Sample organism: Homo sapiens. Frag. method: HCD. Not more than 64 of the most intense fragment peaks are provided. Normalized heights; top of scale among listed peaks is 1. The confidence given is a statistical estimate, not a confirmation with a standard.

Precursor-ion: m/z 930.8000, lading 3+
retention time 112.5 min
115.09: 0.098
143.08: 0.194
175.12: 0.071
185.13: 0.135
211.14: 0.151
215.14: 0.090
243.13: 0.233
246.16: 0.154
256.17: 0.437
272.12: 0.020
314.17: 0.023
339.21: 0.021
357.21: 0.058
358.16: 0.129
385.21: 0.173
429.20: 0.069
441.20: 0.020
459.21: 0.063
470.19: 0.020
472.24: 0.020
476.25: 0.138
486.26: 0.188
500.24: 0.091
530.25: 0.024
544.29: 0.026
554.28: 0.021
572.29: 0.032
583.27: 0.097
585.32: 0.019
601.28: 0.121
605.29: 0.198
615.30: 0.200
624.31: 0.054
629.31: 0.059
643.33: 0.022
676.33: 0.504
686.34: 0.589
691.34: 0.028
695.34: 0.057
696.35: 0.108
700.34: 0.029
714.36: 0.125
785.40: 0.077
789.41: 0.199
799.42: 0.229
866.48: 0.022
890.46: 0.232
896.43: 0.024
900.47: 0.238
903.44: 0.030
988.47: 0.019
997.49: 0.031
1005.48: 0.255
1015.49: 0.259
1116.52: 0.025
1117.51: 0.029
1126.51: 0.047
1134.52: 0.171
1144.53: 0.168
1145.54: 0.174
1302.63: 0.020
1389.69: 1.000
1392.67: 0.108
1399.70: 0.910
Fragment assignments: 175.12 (y1 +R); 246.16 (y2 +A); 476.25 (y4 +TE); 605.29 (y5 +E); 676.33 (y6 +A); 789.41 (y7 +L); 890.46 (y8 +T); 1005.48 (y9 +D); 1134.52 (y10 +E); 624.31 (y11++ +L); 1389.69 (y13 +AA); 695.34 (y13++); 243.13 (b2 +LE); 988.47 (y9-NH3); 1116.52 (y10-H2O); 1117.51 (y10-NH3); 686.34 (y13-H2O++); 215.14 (a2); 115.09 (internal AA-CO); 143.08 (internal AA); 185.13 (internal AL); 256.17 (internal AAL); 314.17 (internal ALE); 358.16 (internal LED); 385.21 (internal AALE); 429.20 (internal ALED); 459.21 (internal ELQ[Deamidated]S)
Best candidate: LEIELQ[Deamidated]SQLSMKAALEDTLAETEAR (confidence 35%); else LEIELQSQ[Deamidated]LSMKAALEDTLAETEAR (confidence 30%); else LEIELQSQLSMKAALEDTLAETEAR as its M+1 isotope (confidence 25%)
Protein match: Keratin, type I cytoskeletal 19 (KRT19, P08727)
Protein positions: 306-330
Precursor neutral mass: 2789.378 Da